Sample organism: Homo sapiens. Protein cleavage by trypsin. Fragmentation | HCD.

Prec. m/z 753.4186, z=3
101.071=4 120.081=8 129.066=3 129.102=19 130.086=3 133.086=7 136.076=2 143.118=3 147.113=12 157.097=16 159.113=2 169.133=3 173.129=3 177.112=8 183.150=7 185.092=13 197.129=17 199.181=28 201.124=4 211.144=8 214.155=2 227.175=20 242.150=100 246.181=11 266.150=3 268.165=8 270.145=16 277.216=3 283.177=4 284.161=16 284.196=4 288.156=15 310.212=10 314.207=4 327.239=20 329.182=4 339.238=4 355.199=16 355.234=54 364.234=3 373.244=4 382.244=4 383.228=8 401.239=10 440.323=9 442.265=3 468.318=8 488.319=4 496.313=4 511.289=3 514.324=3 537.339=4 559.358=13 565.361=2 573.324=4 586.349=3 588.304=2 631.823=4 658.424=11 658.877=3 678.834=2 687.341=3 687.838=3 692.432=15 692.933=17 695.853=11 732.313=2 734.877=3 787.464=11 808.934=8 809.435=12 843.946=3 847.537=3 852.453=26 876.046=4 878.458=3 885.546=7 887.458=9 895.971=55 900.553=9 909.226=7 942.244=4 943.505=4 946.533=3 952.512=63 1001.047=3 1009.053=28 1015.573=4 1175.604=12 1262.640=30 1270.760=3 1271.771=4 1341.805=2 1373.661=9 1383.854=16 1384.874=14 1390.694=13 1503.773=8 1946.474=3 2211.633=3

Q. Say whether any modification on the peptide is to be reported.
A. Yes. Modification(s): carbamidomethylation on C12.

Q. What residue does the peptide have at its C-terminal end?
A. K, that is, lysine.

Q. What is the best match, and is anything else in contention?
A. GAIILSSLLQSC[Carbamidomethyl]DLEVANKVK (near certain)

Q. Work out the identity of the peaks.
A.
147.113 y1
246.181 y2
488.319 y4
559.358 y5
658.424 y6
787.464 y7
900.553 y8
1015.573 y9
1175.604 y10
588.304 y10++
1262.640 y11
631.823 y11++
1390.694 y12
695.853 y12++
1503.773 y13
808.934 y14++
852.453 y15++
895.971 y16++
952.512 y17++
1009.053 y18++
129.066 b2
242.150 b3
355.234 b4
468.318 b5
129.102 y1-H2O
130.086 y1-NH3
442.265 y8-NH3++
1373.661 y12-NH3
687.341 y12-NH3++
843.946 y15-NH3++
887.458 y16-NH3++
943.505 y17-H2O++
537.339 b6-H2O
101.071 a2
214.155 a3
327.239 a4
440.323 a5
173.129 internal LS-CO
199.181 internal II-CO
201.124 internal LS
227.175 internal II
270.145 internal LSS-H2O
288.156 internal LSS
314.207 internal ILS
329.182 internal LQS
401.239 internal ILSS
687.838 y12-NH3++ 13C
809.435 y14++ 13C

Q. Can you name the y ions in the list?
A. y1, y2, y4, y5, y6, y7, y8, y9, y10, y11, y12, y13, y14, y15, y16, y17 and y18.

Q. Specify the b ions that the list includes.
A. b2, b3, b4 and b5.

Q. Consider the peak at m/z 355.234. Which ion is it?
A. m/z 355.234 is labelled b4, which refers to the first 4 residues (GAII), charge 1+.